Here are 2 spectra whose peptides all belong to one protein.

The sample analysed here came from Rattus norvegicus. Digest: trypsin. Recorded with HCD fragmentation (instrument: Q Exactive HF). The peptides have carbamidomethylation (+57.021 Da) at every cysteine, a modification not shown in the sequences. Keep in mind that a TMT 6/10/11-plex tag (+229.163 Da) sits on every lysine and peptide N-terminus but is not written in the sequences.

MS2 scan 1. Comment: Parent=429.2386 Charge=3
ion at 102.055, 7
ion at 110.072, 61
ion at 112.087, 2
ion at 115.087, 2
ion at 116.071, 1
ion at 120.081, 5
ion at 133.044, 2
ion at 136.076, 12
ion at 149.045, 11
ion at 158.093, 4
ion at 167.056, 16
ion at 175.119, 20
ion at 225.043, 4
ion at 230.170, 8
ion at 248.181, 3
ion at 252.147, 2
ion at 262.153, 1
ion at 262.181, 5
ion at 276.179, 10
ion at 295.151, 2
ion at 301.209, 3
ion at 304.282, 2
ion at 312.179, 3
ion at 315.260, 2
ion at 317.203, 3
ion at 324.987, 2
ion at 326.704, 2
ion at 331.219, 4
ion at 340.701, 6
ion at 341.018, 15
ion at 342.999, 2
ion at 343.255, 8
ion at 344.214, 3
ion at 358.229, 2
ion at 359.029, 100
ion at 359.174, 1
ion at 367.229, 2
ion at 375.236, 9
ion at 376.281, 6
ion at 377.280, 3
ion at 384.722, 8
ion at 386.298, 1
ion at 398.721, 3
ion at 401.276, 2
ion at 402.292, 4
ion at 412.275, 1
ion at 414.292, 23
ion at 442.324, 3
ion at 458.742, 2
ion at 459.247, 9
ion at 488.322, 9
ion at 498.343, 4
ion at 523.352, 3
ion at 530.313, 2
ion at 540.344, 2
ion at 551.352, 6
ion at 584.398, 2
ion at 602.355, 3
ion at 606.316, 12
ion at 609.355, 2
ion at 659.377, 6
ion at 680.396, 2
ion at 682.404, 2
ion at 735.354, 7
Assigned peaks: 175.119 y1, 312.179 y2, 459.247 y3, 606.316 y4, 735.354 y5, 343.255 b1, 414.292 b2, 551.352 b3, 276.179 b3++, 680.396 b4, 340.701 b4++, 158.093 y1-NH3, 295.151 y2-NH3, 359.174 y5-H2O++, 315.260 a1, 386.298 a2, 523.352 a3, 102.055 Imm-E, 110.072 Imm-H, 112.087 Imm-R-NH3, 120.081 Imm-F, 230.170 intact tag
Peptide matches: {"LAHEFFHR": "99%"}

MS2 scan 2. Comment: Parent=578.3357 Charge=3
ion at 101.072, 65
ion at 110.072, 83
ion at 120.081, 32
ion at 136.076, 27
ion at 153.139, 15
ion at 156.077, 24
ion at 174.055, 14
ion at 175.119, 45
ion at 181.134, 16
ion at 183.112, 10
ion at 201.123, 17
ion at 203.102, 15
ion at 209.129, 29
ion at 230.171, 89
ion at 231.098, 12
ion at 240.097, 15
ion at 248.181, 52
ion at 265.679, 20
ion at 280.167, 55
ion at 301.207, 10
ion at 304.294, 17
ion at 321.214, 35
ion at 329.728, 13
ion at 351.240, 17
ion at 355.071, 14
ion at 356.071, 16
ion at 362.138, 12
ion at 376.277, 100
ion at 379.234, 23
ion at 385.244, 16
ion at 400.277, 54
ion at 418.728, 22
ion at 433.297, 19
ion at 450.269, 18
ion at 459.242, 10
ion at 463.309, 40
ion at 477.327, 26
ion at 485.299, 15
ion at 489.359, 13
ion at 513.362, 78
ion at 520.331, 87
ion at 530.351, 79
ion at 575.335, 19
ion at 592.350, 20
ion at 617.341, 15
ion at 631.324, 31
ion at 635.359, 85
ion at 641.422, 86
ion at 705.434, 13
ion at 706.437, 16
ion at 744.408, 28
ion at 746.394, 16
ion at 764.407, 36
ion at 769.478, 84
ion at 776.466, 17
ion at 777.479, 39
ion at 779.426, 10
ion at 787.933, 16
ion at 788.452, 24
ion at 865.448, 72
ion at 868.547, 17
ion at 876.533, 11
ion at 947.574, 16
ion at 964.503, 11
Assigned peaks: 376.277 y1, 463.309 y2, 520.331 y3, 635.359 y4, 764.407 y5, 865.448 y6, 301.207 b1, 400.277 b2, 513.362 b3, 641.422 b4, 769.478 b5, 868.547 b6, 617.341 y4-H2O, 746.394 y5-H2O, 101.072 Imm-Q, 230.171 intact tag
Peptide matches: {"AVLQQVTEDGSK": "99%"}

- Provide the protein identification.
  Probable arginine--tRNA ligase, mitochondrial (Rars2, B0BNA3).

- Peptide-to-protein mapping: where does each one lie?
  AVLQQVTEDGSK (100-111), LAHEFFHR (222-229).

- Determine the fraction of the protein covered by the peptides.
  The covered part amounts to 20 of 578 residues (3%).